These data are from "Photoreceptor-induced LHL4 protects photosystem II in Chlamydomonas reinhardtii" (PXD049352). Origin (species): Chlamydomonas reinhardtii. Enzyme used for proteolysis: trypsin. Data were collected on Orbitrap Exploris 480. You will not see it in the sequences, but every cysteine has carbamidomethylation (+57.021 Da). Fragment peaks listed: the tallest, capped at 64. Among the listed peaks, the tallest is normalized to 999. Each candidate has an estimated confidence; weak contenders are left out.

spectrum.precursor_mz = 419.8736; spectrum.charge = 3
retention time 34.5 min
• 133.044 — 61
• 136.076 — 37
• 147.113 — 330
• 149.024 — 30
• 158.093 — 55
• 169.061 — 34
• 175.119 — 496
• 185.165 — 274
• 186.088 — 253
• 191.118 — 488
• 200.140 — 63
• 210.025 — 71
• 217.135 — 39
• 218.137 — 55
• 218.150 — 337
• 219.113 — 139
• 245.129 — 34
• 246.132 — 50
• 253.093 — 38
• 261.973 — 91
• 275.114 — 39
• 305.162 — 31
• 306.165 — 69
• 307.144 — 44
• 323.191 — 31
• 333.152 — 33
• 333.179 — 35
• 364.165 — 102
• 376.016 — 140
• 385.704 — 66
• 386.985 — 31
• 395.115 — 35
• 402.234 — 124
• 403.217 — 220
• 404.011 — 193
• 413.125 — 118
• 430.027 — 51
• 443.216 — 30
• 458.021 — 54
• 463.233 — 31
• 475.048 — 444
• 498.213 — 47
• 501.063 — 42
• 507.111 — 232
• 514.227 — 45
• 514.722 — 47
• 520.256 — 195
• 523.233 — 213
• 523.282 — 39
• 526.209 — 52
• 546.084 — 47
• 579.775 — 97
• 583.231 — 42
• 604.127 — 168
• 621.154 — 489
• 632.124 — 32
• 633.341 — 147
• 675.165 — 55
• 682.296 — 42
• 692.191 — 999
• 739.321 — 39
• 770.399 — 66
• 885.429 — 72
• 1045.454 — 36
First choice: VICDHLGVGCK [almost certain, 99%]
Formula: C52H88N16O16S2
Calculated mass: 1256.6006 Da
Matched intensity: 25%
Stretches of unproven order: none
Assignments:
Imm-C(cam)	133.044
y1	147.113
a2	185.165
y2	307.144
y3	364.165
y7²⁺	385.704
int CDH	413.125
y8²⁺	443.216
y4	463.233
y9-H2O²⁺	514.227
y9-NH3²⁺	514.722
y5	520.256
y9²⁺	523.233
int ICDH	526.209
y10²⁺	579.775
y6	633.341
y7	770.399
y8	885.429
y9	1045.454